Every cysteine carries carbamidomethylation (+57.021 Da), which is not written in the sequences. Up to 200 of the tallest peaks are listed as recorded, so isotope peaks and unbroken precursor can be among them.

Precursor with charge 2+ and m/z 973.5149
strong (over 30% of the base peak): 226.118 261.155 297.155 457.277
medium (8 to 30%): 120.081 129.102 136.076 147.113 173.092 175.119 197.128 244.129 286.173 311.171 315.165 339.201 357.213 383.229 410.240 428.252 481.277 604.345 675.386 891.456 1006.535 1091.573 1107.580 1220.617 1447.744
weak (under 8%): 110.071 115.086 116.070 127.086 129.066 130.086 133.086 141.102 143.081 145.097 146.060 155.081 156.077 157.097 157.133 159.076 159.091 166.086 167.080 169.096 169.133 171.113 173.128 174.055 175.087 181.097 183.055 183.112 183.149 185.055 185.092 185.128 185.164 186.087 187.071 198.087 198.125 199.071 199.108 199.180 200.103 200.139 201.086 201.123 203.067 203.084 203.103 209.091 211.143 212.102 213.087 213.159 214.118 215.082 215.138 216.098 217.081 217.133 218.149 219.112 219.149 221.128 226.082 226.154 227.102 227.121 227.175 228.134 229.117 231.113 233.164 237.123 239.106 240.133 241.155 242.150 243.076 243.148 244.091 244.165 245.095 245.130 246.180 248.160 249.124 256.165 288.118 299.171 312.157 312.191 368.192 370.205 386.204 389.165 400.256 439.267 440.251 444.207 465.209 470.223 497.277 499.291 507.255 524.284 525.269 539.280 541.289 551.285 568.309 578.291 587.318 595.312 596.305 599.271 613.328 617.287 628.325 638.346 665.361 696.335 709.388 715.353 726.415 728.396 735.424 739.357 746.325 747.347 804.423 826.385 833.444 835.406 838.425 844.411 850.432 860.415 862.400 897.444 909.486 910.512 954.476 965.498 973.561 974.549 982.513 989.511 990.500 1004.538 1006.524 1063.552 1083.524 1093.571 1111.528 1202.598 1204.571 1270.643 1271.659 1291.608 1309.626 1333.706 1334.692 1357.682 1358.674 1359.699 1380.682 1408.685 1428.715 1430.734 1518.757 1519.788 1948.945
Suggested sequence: AATALANLESISEAFPVNK
Conf.: confident, 99%
Mass error: -0.2 ppm | Explained intensity: 62% | Neutral mass: 1945.015 Da
Assigned peaks: 115.086 [a2]; 120.081 [imm. F]; 129.102 [y1-18]; 130.086 [y1-17]; 143.081 [b2]; 145.097 [AT-28 internal]; 147.113 [y1]; 155.081 [AT-18 internal]; 157.133 [AL-28 internal]; 169.133 [PV-28 internal]; 173.092 [AT internal]; 173.128 [SI-28 internal]; 183.112 [SI-18 internal]; 185.128 [AL internal]; 186.087 [AN internal]; 197.128 [PV internal]; 199.071 [ES-18 internal]; 200.139 [NL-28 internal]; 201.086 [EA internal]; 201.123 [SI internal]; 214.118 [VN internal]; 217.081 [ES internal]; 217.133 [FP-28 internal]; 219.112 [AF internal]; 226.118 [b3-18]; 227.121 [b3-18 isotope]; 228.134 [NL internal]; 244.129 [b3]; 245.130 [FP internal]; 256.165 [ALA internal]; 261.155 [y2]; 288.118 [SEA internal]; 297.155 [b4-18]; 299.171 [LAN internal]; 311.171 [PVN internal]; 315.165 [b4]; 357.213 [ATAL internal]; 370.205 [ALAN internal]; 400.256 [a5]; 410.240 [b5-18]; 428.252 [b5]; 439.267 [y4-18]; 440.251 [y4-17]; 444.207 [NLES internal]; 457.277 [y4]; 481.277 [b6-18]; 499.291 [b6]; 587.318 [y5-17]; 596.305 [b7-17]; 604.345 [y5]; 613.328 [b7]; 675.386 [y6]; 709.388 [b8-17]; 726.415 [b8]; 804.423 [y7]; 838.425 [b9-17]; 891.456 [y8]; 1004.538 [y9]; 1091.573 [y10]; 1202.598 [y11-18]; 1220.617 [y11]; 1333.706 [y12]; 1447.744 [y13]

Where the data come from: The study's record names Spodoptera frugiperda and Trichoplusia ni. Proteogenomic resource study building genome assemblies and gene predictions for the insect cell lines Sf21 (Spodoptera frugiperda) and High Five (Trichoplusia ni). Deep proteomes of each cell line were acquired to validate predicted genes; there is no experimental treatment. Recorded for this sample: strain: Sf21; material: cells; extract: tryptic peptides, high pH reversed-phase prefractionated; method: MaxQuant Andromeda peak list, HCD FTMS. The protein sample was treated with trypsin for digestion. Fragments with a clear isotope pattern were recalculated as singly charged ions.